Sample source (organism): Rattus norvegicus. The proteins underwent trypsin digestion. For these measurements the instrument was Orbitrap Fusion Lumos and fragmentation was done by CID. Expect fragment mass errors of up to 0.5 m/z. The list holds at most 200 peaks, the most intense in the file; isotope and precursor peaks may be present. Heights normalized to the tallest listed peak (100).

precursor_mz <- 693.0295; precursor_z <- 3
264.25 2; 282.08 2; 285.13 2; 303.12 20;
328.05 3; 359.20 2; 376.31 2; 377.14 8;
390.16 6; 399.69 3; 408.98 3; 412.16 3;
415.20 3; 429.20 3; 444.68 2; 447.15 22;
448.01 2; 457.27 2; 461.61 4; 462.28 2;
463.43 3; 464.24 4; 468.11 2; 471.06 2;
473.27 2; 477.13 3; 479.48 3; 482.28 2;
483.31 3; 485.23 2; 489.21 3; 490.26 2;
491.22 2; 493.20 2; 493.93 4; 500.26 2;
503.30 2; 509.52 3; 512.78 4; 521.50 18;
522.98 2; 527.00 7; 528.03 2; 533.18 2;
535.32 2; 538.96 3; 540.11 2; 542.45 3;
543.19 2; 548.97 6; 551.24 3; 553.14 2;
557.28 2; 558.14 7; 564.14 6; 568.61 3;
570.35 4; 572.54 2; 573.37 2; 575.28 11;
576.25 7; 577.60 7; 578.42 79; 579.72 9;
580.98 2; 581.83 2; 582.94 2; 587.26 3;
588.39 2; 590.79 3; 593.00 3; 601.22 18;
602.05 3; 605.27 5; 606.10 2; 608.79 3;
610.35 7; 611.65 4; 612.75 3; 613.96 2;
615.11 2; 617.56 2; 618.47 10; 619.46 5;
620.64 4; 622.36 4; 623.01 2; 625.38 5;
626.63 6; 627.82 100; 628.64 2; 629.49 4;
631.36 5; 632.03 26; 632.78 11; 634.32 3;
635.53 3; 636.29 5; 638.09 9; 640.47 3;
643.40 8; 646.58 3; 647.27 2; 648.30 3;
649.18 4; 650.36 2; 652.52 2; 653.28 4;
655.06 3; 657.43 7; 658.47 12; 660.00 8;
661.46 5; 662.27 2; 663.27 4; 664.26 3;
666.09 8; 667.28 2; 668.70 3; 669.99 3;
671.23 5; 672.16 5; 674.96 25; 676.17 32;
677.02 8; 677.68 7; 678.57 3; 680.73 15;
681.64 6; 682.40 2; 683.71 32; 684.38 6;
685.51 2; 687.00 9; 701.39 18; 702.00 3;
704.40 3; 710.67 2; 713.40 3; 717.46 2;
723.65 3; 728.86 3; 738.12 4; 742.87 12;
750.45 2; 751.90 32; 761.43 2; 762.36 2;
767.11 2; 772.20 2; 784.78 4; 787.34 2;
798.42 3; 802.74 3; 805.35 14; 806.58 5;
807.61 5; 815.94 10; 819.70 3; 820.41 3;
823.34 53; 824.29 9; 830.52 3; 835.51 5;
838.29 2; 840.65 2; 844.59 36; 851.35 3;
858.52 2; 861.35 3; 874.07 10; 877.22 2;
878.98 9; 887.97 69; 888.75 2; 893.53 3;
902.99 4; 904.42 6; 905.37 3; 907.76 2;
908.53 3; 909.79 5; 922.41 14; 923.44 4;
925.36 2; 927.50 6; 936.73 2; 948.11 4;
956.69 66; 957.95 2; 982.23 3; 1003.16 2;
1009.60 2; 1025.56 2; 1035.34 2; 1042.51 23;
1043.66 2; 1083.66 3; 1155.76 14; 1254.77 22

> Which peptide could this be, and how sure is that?
1. [TMT6plex]-QVLDLEDLVFTQGSHF | 0.99

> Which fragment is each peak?
303.12 y2; 390.16 y3; 447.15 y4; 448.01 y4 13C; 457.27 b2; 570.35 b3; 575.28 y5; 578.42 b8++; 627.82 b9++; 676.17 y6; 677.02 y6 13C; 687.00 parent-H2O+++; 701.39 b10++; 742.87 b11-H2O++; 751.90 b11++; 798.42 b5; 805.35 y7-H2O; 815.94 b12++; 823.34 y7; 824.29 y7 13C; 844.59 b13++; 878.98 b14-H2O++; 887.97 b14++; 922.41 y8; 923.44 y8 13C; 927.50 b6; 956.69 b15++; 1042.51 b7; 1043.66 b7 13C; 1155.76 b8; 1254.77 b9

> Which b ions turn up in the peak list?
b2, b3, b5, b6, b7, b8, b9, b10, b11, b12, b13, b14 and b15.